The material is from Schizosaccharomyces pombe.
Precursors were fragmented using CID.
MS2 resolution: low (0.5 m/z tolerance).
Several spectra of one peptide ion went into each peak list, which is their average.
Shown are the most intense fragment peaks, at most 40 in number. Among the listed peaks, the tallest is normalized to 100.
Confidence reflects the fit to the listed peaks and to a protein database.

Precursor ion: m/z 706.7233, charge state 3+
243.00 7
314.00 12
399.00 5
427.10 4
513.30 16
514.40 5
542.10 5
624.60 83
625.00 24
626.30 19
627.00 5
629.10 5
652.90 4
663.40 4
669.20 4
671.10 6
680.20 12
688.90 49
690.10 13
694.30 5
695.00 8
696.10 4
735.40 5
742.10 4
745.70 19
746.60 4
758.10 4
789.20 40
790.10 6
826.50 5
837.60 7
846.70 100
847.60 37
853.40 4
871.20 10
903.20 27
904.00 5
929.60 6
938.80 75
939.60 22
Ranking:
1) LEAIDSIEPPARPTDKPLR - 99%
Intensity explained: 75%; Cleavages seen: 10 of 18; Order taken from the database: L1-E2, P9-R12, T14-D15, K16-R19
Matched peaks: 243.00 b2+ | 314.00 b3+ | 427.10 b4+ | 513.30 y4+ | 514.40 y4+ 13C | 542.10 b5+ | 624.60 y11++ | 626.30 y17+++ | 629.10 b6+ | 680.20 y12-H2O++ or y12-NH3++ | 688.90 y12++ | 695.00 b13++ | 742.10 b7+ | 745.70 b14++ or y13++ | 789.20 y14++ | 826.50 y7+ | 846.70 y15++ | 853.40 b8-H2O+ | 871.20 b8+ | 903.20 y16++ | 938.80 y17++